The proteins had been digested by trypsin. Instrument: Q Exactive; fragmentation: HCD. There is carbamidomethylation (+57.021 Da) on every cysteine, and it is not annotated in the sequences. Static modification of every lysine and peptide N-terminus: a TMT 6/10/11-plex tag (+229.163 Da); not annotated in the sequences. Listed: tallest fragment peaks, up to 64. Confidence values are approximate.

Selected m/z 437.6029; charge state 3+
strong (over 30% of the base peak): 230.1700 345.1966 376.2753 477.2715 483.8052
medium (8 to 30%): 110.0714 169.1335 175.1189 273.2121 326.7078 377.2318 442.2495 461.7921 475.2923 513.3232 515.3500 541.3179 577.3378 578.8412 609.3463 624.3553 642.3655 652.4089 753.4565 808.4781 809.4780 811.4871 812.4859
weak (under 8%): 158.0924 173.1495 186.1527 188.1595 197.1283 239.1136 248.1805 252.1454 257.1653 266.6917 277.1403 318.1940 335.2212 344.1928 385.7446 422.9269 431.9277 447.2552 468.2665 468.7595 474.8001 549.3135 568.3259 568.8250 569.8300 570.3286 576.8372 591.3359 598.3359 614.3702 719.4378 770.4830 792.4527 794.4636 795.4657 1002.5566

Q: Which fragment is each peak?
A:
ion	m/z
y1+ +K	376.2753
y2++ +R	266.6917
y3++ +H	335.2212
y4+ +T	770.4830
y4++	385.7446
y6++ +PV	483.8052
b1+ +D	345.1966
b2+ +P	442.2495
b3+ +V	541.3179
b4+ +T	642.3655
b6++ +HR	468.2665
y2-NH3+	515.3500
y3-NH3+	652.4089
y3-NH3++	326.7078
y4-NH3+	753.4565
y4-NH3++	377.2318
y6-H2O++	474.8001
y6-NH3++	475.2923
b4-H2O+	624.3553
a3+	513.3232
a4+	614.3702
precursor-NH3+++	431.9277
internal-PV-CO	169.1335
internal-PV	197.1283
internal-TH	239.1136
internal-PVTHR	591.3359
Imm-H	110.0714
cleaved tag	230.1700

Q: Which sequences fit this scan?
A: {"DPVTHRK": "99%"}

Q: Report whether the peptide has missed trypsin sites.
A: 1, after R6.